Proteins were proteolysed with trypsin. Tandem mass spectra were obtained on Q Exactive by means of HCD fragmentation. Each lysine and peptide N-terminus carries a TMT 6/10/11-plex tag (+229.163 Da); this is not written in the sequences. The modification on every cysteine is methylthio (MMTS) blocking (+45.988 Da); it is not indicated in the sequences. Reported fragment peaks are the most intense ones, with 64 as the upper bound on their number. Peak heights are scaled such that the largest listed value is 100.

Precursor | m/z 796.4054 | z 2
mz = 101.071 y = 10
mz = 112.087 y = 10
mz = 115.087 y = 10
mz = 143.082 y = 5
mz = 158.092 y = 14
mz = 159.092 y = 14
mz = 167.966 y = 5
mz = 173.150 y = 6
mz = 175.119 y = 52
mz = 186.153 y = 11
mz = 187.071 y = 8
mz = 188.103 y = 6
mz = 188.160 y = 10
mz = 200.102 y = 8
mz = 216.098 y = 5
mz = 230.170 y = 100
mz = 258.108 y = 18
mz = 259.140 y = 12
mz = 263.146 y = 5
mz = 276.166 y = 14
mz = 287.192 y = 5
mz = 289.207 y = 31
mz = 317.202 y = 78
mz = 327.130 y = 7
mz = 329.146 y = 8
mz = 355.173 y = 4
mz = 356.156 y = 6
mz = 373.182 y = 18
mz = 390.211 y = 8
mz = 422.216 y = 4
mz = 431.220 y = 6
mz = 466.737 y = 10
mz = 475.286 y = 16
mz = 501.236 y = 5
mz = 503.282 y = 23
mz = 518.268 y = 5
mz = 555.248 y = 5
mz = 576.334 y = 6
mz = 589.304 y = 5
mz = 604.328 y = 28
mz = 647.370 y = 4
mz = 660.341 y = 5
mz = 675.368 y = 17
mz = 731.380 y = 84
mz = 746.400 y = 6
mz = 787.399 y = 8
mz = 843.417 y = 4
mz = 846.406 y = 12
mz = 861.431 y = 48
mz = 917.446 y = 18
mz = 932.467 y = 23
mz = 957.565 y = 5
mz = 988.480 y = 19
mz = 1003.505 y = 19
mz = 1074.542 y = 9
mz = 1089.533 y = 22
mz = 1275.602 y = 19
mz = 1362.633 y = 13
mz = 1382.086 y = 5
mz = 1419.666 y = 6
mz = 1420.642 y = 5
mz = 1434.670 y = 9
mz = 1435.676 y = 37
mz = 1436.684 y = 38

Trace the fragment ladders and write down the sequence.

A neutral mass of 1590.796 Da follows from the precursor at m/z 796.4054 with charge 2+.

Here is the y series, read from the C-terminus and starting from water plus a proton (19.018):
y1 175.119: +156.101 = R
y2 276.166: +101.047 = T
y3 390.211: +114.045 = N
y4 518.268: +128.057 = Q
y5 589.304: +71.036 = A
y6 660.341: +71.037 = A
y7 731.380: +71.039 = A
y8 846.406: +115.026 = D
y9 917.446: +71.040 = A
y10 988.480: +71.034 = A
y11 1089.533: +101.053 = T
y12 1275.602: +186.069 = W
From the final y ion to the full peptide (MH+): 316.20 = S with the terminal +229.16

The b ladder begins at 1.007 (a proton) and is read from the N-terminus:
b1 317.202: +316.195 = S with the terminal +229.16
b2 503.282: +186.080 = W
b3 604.328: +101.046 = T
b4 675.368: +71.040 = A
b5 746.400: +71.032 = A
b6 861.431: +115.031 = D
b7 932.467: +71.036 = A
b8 1003.505: +71.038 = A
b9 1074.542: +71.037 = A

The assignment is SWTAADAAAQNTR, and calculation gives its mass as 1590.795 Da.

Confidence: 0.99
Assigned peaks: 101.071 is imm(Q), 112.087 is imm(R-NH3), 115.087 is internal AA-CO, 143.082 is internal AA, 158.092 is y1-NH3, 159.092 is imm(W), 175.119 is y1, 187.071 is internal AD, 188.103 is internal NT-CO, 200.102 is internal AQ, 216.098 is internal NT, 230.170 is intact tag, 258.108 is internal AAD, 259.140 is y2-NH3, 276.166 is y2, 289.207 is a1, 317.202 is b1, 329.146 is internal AADA, 373.182 is y3-NH3, 390.211 is y3, 475.286 is a2, 501.236 is y4-NH3, 503.282 is b2, 518.268 is y4, 576.334 is a3, 589.304 is y5, 604.328 is b3, 647.370 is a4, 660.341 is y6, 675.368 is b4, 731.380 is y7, 746.400 is b5, 787.399 is precursor-H2O++, 843.417 is b6-H2O, 846.406 is y8, 861.431 is b6, 917.446 is y9, 932.467 is b7, 988.480 is y10, 1003.505 is b8, 1074.542 is b9, 1089.533 is y11, 1275.602 is y12